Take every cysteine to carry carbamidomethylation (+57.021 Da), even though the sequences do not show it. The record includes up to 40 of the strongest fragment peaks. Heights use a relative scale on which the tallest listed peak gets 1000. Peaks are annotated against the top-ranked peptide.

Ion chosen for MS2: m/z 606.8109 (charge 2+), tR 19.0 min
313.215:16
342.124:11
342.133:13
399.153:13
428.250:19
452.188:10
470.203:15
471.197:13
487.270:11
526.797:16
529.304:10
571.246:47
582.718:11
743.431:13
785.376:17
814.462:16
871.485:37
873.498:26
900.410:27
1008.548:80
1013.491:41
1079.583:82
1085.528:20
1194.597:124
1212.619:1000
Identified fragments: b4 (428.25), y5-H2O (452.19), y5 (470.20), b5 (529.30), y6 (571.25), b7 (743.43), y8 (785.38), b8 (814.46), b9 (871.49), y9 (900.41), b10 (1008.55), y10 (1013.49), b11 (1079.58), prec (1212.62)
Best hit: KAIDTITAGHAD
Estimated confidence: 99%
Monoisotopic mass: 1211.6146 Da; Share of listed intensity explained: 84%; Backbone bonds with an ion: 10 of 11; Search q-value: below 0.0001; Protein: Amino acid transporter (CCNA_00435, A0A0H3C3Q5); Species: Caulobacter vibrioides; Termini: one end was not made by the enzyme

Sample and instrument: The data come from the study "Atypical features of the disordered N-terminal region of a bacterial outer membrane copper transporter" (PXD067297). Sample from Caulobacter vibrioides NA1000. The peptides result from digestion with trypsin. Measurements were performed with timsTOF Pro as the instrument.